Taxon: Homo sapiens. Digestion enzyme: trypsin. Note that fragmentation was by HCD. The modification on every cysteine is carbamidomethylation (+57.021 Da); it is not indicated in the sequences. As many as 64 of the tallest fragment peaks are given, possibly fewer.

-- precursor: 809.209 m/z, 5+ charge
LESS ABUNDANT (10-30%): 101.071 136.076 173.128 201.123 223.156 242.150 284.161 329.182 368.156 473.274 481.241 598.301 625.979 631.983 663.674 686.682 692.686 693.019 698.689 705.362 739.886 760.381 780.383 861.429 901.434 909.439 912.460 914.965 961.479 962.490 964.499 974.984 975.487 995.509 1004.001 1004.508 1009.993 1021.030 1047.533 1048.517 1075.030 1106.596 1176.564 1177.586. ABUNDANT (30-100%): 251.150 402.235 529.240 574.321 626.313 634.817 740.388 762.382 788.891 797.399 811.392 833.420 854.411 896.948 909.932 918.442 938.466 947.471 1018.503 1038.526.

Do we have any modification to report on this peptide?
No modifications to list.

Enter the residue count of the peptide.
39 residues long.

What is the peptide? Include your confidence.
{"HLYDPKLGTDQPLDQATISLQMGTNKGASQAGMTAPGTK": 0.99}

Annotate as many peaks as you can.
402.24 = y4, 473.27 = y5 +A, 574.32 = y6 +T, 705.36 = y7 +M, 762.38 = y8 +G, 833.42 = y9 +A, 961.48 = y10 +Q, 481.24 = y10^2, 1048.52 = y11 +S, 1176.56 = y13 +GA, 760.38 = y16^2 +TNK, 788.89 = y17^2 +G, 854.41 = y18^2 +M, 918.44 = y19^2 +Q, 974.98 = y20^2 +L, 1018.50 = y21^2 +S, 251.15 = b2 +HL, 529.24 = b4 +YD, 634.82 = b11^2, 739.89 = b13^2 +PL, 797.40 = b14^2 +D, 861.43 = b15^2 +Q, 896.95 = b16^2 +A, 598.30 = b16^3, 947.47 = b17^2 +T, 631.98 = b17^3, 1047.53 = b19^2 +IS, 698.69 = b19^3, 780.38 = y17-NH3^2, 909.44 = y19-H2O^2, 909.93 = y19-NH3^2, 1009.99 = y21-NH3^2, 938.47 = b17-H2O^2, 995.51 = b18-NH3^2, 1038.53 = b19-H2O^2, 223.16 = a2, 173.13 = IS-CO internal, 201.12 = IS internal, 242.15 = LQ internal, 329.18 = SLQ internal, 626.31 = PLDQAT internal, 101.07 = imm. Q, 136.08 = imm. Y, 740.39 = b13^2+i, 962.49 = y10+i, 975.49 = y20^2+i

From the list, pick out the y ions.
y4, y5, y6, y7, y8, y9, y10, y11, y13, y16, y17, y18, y19, y20 and y21.

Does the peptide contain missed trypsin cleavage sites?
2, C-terminal to K6 and K26.